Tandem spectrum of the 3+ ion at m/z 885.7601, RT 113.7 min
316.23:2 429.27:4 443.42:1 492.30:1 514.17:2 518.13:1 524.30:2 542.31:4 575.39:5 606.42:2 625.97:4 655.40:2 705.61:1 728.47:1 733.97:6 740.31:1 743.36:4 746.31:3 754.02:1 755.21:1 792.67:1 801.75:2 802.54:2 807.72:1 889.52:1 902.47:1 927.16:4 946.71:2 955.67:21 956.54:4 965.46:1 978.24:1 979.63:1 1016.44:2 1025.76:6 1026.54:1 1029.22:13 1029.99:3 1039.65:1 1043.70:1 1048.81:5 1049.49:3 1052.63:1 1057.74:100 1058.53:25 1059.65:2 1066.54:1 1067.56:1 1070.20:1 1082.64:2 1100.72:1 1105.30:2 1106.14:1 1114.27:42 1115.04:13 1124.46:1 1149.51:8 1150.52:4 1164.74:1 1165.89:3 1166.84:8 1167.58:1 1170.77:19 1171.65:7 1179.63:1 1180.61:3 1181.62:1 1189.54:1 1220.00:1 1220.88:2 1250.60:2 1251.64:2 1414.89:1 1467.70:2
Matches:
1. TDVLLGM(ox)GVSSISETPYSFHQNEK: 99%
PTMs: oxidation on M7 | Theoretical neutral mass: 2654.2534 Da | Precursor mass error: +1.9 ppm | Bonds covered: 10 of 23 | Protein match: Coproporphyrinogen-III oxidase (hemN, Q6MHT5) | Stretches of unproven order: T1-V3, V9-I12, S13-E14, P16-F19, H20-K24
Ions assigned:
  1057.74 y19²⁺
  1114.27 y20²⁺
  955.67 y17²⁺
  1170.77 y21²⁺
  1029.22 y18²⁺
  1149.51 y9
  733.97 y12²⁺
  575.39 y9²⁺
  927.16 y16²⁺
  625.97 y10²⁺
  1150.52 y9 13C
  542.31 b5
  429.27 b4
  746.31 b7
  1250.60 y10
  316.23 b3
  524.30 b5-H2O
  655.40 y5
  1251.64 y10 13C

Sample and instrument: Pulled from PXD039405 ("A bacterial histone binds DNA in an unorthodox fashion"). Conditions of this sample: organism: Bdellovibrio bacteriovorus; material: cells; extract: sucrose gradient top fraction (soluble cytosolic proteins); method: LTQ Orbitrap Velos, CID, 120 min stepped gradient. Digestion of the proteins employed trypsin. Precursors were fragmented using CID. MS2 resolution: low (0.5 m/z tolerance).